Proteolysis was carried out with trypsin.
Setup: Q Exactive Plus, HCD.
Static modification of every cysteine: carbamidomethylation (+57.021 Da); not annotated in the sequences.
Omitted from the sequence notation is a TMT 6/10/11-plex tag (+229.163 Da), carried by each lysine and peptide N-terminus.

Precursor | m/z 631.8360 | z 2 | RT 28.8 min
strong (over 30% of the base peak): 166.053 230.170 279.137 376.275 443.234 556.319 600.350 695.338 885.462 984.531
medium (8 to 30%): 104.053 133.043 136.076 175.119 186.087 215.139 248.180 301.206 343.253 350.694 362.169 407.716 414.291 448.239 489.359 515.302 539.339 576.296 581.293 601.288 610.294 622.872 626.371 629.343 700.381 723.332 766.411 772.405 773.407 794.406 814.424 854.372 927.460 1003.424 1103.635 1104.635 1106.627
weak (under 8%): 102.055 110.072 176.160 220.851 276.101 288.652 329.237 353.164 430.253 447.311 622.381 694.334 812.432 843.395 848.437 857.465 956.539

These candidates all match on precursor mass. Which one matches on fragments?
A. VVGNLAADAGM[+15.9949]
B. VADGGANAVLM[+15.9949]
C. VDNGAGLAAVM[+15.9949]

VADGGANAVLM[+15.9949], option B. The b and y ion matches total 2 for A, 9 for B and 2 for C.

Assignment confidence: 99%
Explained peaks:
ion	m/z
y1	166.053
y2	279.137
tag ion	230.170
b8	885.462
b9	984.531
b7	814.424
b6	700.381
b5	629.343
b3	515.302
y2-64	215.139
Imm-M	104.053
GGA internal	186.087
b1	329.237
a9	956.539
a8	857.465
y1-64	102.055